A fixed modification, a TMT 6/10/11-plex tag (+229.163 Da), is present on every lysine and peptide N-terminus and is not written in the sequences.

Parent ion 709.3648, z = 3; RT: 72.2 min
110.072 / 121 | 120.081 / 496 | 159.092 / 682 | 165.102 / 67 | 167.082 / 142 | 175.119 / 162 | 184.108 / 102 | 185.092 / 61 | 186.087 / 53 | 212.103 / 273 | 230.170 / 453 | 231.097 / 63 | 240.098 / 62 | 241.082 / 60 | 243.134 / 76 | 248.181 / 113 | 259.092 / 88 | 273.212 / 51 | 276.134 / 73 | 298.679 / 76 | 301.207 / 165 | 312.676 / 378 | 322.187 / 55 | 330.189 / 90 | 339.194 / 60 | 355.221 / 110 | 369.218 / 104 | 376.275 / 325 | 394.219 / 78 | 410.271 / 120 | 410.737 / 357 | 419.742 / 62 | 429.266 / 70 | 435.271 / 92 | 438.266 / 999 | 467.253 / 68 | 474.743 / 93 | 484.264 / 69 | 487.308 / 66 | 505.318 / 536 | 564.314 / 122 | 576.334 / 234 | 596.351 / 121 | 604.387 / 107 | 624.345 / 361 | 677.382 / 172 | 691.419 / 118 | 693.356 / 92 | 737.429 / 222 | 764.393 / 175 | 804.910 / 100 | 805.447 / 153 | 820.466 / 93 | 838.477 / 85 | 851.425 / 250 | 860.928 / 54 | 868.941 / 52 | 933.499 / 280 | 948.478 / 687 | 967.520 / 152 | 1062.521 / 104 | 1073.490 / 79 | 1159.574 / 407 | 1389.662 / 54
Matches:
  AHWLTEPNPSAEELFR, 0.99
Theoretical neutral mass: 2125.0795 Da
Error: -3.3 ppm
Share of listed intensity explained: 72%
Bond coverage: 15 of 15
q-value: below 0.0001
Species: Equus caballus
Order not shown by the fragments: none
Peak labels: 175.119 y1 | 322.187 y2 | 435.271 y3 | 564.314 y4 | 693.356 y5 | 764.393 y6 | 851.425 y7 | 948.478 y8 | 474.743 y8++ | 1062.521 y9 | 1159.574 y10 | 1389.662 y12 | 301.207 b1 | 438.266 b2 | 624.345 b3 | 312.676 b3++ | 737.429 b4 | 369.218 b4++ | 838.477 b5 | 419.742 b5++ | 967.520 b6 | 484.264 b6++ | 820.466 b5-H2O | 410.737 b5-H2O++ | 273.212 a1 | 410.271 a2 | 596.351 a3 | 167.082 int(PS-H2O) | 184.108 int(PN-CO) | 185.092 int(PS) | 212.103 int(PN) | 231.097 int(TE) | 241.082 int(EE-H2O) | 243.134 int(EL) | 259.092 int(EE) | 110.072 H immonium | 120.081 F immonium | 159.092 W immonium | 230.170 cleaved tag

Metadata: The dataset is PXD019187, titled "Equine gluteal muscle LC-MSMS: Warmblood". Source species: Equus caballus. Experimental condition: strain: Warmblood; material: gluteus medius muscle; mixed groups: myofibrillar myopathy and control horses in one TMT10 set; extract: RIPA buffer protein extract, tryptic peptides. Enzyme: trypsin. For these measurements the instrument was Q Exactive HF.